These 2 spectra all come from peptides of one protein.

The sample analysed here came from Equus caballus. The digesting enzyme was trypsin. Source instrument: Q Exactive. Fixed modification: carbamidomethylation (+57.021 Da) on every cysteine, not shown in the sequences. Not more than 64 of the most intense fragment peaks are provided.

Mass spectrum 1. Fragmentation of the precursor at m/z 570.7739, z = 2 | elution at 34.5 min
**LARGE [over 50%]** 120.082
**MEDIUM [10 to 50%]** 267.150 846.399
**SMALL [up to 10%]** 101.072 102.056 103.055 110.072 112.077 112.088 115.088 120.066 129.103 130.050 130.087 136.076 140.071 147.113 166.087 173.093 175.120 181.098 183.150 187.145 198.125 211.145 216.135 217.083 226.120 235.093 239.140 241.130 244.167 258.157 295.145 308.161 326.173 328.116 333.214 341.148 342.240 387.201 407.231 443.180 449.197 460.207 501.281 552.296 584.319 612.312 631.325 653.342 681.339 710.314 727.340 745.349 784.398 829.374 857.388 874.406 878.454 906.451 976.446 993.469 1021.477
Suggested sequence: FFTREPQDT (99%)
Fragment annotation:
101.072 → Imm-Q
102.056 → y1-H2O+
112.088 → Imm-R-NH3
120.066 → y1+
120.082 → Imm-F
198.125 → internal PQ-CO
217.083 → y2-H2O+
226.120 → internal PQ
235.093 → y2+
258.157 → internal TR
267.150 → a2+
295.145 → b2+
341.148 → internal PQD
387.201 → internal TRE
443.180 → y4-NH3+
460.207 → y4+
552.296 → b4+
653.342 → a5+
681.339 → b5+
727.340 → y6-H2O+
745.349 → y6+
829.374 → y7-NH3+
846.399 → y7+
878.454 → a7+
906.451 → b7+
976.446 → y8-NH3+
993.469 → y8+
1021.477 → b8+

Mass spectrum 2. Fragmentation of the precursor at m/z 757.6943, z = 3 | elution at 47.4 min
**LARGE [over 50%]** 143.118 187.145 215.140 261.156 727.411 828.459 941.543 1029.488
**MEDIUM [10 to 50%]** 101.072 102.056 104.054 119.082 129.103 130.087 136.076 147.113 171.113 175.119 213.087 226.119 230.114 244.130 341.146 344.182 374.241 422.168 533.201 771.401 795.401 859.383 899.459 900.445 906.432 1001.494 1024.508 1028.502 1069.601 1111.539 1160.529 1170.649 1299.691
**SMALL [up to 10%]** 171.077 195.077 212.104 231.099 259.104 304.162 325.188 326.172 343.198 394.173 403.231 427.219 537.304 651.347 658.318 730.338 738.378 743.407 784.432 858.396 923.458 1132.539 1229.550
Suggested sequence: AVSDRELQ(+0.98)EMSTQGSNYINK (98%)
Fragment annotation:
101.072 → Imm-Q
102.056 → Imm-E
104.054 → Imm-M
129.103 → y1-H2O+
130.087 → y1-NH3+
136.076 → Imm-Y
143.118 → a2+
147.113 → y1+
171.113 → b2+
244.130 → y2-NH3+
259.104 → internal GSN
261.156 → y2+
374.241 → y3+
422.168 → internal GSNY
537.304 → y4+
651.347 → y5+
658.318 → b6+
738.378 → y6+
743.407 → a7+
771.401 → b7+
795.401 → y7+
900.445 → b8+
906.432 → y8-NH3+
923.458 → y8+
1001.494 → a9+
1024.508 → y9+
1029.488 → b9+
1111.539 → y10+
1132.539 → a10+
1160.529 → b10+
1229.550 → b11-H2O+

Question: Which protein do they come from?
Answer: Clusterin (CLU, Q29482).

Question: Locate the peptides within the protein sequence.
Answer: AVSDRELQEMSTQGSNYINK (24-43), FFTREPQDT (194-202).

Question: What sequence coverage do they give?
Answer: covered=29; length=449 residues; coverage=6%